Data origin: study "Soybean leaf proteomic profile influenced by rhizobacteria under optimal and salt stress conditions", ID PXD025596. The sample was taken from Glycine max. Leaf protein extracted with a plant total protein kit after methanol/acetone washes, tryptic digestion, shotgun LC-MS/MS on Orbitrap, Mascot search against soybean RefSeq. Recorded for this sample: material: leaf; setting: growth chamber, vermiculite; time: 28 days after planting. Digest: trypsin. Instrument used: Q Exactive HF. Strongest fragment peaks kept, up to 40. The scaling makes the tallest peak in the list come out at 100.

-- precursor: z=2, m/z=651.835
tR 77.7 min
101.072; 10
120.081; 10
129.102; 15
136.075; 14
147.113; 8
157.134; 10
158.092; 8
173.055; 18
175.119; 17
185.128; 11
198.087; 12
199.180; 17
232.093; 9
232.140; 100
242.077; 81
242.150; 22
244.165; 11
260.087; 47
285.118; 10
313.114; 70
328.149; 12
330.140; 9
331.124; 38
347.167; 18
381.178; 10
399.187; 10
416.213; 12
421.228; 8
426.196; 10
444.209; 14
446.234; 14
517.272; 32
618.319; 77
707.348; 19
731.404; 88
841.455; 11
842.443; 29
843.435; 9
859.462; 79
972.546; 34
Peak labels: y1 +R = 175.119, y2 +G = 232.140, y3 +D = 347.167, y4 +V = 446.234, y5 +A = 517.272, y6 +T = 618.319, y7 +L = 731.404, y8 +Q = 859.462, y9 +L = 972.546, b2 +DG = 173.055, b3 +S = 260.087, b4 +A = 331.124, b5 +L = 444.209, y1-NH3 = 158.092, y3-NH3 = 330.140, y8-H2O = 841.455, y8-NH3 = 842.443, y8-H2O^2 = 421.228, b3-H2O = 242.077, b4-H2O = 313.114, b5-H2O = 426.196, a3 = 232.093, a5 = 416.213, AL-CO internal = 157.134, AL internal = 185.128, LQ internal = 242.150, Q immonium = 101.072
Best hit: DGSALQLTAVDGR, probability 0.99
Modifications: none
Share of listed intensity explained: 85%
Bond coverage: 11 of 12
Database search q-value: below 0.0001
Protein match: AAA+ ATPase domain-containing protein (LOC100807408, I1K7F0)
Organism: Glycine max
Neutral mass: 1301.655 Da
Order taken from the database: D1-G2